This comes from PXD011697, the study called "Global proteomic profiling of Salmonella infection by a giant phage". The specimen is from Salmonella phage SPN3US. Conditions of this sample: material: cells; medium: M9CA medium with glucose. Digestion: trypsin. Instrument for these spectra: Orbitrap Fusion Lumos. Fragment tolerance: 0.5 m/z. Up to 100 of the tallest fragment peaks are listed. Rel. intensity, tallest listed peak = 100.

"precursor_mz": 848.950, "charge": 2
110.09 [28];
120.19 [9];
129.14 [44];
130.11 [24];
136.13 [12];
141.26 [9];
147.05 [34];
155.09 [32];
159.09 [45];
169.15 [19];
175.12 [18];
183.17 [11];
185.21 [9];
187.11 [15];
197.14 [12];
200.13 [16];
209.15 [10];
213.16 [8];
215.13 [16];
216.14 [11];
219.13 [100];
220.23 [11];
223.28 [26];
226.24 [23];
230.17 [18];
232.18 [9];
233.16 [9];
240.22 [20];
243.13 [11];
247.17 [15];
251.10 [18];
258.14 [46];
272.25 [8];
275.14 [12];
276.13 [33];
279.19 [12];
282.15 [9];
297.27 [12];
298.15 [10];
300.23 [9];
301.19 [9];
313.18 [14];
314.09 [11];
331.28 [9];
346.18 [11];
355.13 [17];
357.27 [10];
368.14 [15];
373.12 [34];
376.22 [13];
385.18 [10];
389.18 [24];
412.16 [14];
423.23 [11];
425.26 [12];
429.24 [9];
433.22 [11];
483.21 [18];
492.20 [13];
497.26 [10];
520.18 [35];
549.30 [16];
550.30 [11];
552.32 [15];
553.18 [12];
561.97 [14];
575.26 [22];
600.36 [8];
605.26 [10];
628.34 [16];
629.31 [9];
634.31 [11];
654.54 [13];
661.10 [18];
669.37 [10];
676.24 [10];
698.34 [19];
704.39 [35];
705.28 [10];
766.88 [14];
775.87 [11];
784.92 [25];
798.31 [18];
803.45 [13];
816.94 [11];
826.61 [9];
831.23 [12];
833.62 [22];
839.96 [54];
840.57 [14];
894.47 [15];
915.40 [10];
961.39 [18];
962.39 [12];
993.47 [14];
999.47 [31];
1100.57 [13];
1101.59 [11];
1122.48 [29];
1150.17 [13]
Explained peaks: 147.05 = y1; 276.13 = y2; 389.18 = y3; 575.26 = y4; 704.39 = y5; 803.45 = y6; 999.47 = y8; 1100.57 = y9; 226.24 = b2; 297.27 = b3; 368.14 = b4; 483.21 = b5; 698.34 = b7; 894.47 = b9; 993.47 = b10; 1122.48 = b11; 129.14 = y1-H2O; 258.14 = y2-H2O; 209.15 = b2-NH3; 279.19 = b3-H2O; 839.96 = p-H2O^2; 159.09 = immonium W; 705.28 = y5 13C; 1101.59 = y9 13C
Plausible peptides:
1. KPAADNTPVVEWLEK (confidence 99%)
Mods: none
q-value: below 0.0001
Protein: Uncharacterized protein (SPN3US_0060, G5DEF3)
Species: Salmonella phage
Order taken from the database: K1-P2, P8-V9